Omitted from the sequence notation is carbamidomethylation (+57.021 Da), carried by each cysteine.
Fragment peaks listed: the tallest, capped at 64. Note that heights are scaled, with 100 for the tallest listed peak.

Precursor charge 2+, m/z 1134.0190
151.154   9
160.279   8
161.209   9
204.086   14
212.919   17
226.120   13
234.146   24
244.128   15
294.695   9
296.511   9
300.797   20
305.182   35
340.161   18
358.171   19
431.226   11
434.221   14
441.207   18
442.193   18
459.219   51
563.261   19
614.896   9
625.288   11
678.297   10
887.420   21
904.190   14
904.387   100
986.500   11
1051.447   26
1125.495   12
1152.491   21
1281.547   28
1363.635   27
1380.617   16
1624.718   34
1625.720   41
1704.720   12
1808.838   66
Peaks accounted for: 904.39 (y8) | 1808.84 (y16) | 459.22 (b4) | 1625.72 (y14 isotope) | 305.18 (y3) | 1624.72 (y14) | 1281.55 (y11) | 1363.64 (b12) | 1051.45 (y9) | 234.15 (y2) | 1152.49 (y10) | 887.42 (b8) | 358.17 (b3) | 563.26 (y5) | 442.19 (b4-17) | 340.16 (b3-18) | 441.21 (b4-18) | 1380.62 (y12) | 244.13 (b2) | 434.22 (y4) | 226.12 (b2-18) | 1125.50 (parent-17^2+) | 431.23 (a4) | 625.29 (b6-18) | 986.50 (b9) | 678.30 (y6)
Sequence: DKNTPSPFVETFPEDEEASK, very strong, 99%
PTMs: none
Calculated mass: 2266.0277 Da
Precursor error: -1.9 ppm
Share of listed intensity explained: 84%
Cleavages seen: 14 of 19
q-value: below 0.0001
Source protein: Glutamate--cysteine ligase catalytic subunit (Gclc, P19468)
Residues: 210-229
Species: Rattus norvegicus
Observed mass: 2266.023 Da

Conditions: The sample comes from Rattus norvegicus. Conditions of this sample: strain: Sprague-Dawley; material: liver; treatment: disulfiram; dose: 100 mg/kg body weight; medium: standard diet; time: 12 weeks. The protease here was trypsin. Instrument: Q Exactive; fragmentation: HCD.